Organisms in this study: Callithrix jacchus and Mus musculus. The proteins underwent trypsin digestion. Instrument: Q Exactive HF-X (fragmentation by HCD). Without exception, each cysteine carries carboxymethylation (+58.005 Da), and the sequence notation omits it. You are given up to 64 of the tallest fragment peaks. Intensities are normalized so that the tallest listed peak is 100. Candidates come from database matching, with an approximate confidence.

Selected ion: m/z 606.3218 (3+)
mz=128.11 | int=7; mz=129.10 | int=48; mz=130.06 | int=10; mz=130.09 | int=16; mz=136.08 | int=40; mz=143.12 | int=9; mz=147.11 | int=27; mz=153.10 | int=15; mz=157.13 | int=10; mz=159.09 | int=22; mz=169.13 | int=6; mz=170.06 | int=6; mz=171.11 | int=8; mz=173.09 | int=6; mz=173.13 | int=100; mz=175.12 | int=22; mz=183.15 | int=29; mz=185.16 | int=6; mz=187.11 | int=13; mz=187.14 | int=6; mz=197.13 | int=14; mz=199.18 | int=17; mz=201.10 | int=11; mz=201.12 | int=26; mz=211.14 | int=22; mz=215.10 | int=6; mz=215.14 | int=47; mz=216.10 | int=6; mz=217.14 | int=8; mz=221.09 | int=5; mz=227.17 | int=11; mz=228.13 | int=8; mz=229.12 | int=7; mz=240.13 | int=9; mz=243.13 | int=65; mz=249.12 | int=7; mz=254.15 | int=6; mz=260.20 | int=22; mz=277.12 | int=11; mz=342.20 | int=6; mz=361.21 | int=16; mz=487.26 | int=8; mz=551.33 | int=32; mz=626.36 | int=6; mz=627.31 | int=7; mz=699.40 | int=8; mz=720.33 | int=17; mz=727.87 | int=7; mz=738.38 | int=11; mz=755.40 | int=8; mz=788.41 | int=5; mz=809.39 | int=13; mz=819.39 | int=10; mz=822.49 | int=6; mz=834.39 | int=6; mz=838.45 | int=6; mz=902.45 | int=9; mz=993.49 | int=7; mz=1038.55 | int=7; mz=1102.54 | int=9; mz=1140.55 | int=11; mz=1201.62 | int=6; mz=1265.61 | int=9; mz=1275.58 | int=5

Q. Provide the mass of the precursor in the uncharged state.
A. Computed: 1815.944 Da. Method: (m/z − 1.00728) × 3.

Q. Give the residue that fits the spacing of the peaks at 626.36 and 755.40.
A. The difference is 129.04, which corresponds to glutamate (E), residue mass 129.04.

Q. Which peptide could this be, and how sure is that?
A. IEVPLYSLM(ox)EQTHLK
Conf.: secure, 99%

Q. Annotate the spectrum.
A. 129.10 (y1-H2O+), 130.09 (y1-NH3+), 136.08 (Imm-Y), 147.11 (y1+), 215.14 (a2+), 243.13 (b2+), 260.20 (y2+), 342.20 (b3+), 626.36 (y5+), 738.38 (y12++), 755.40 (y6+), 1038.55 (y9-CH4SO+), 1201.62 (y10-CH4SO+), 1265.61 (y10+)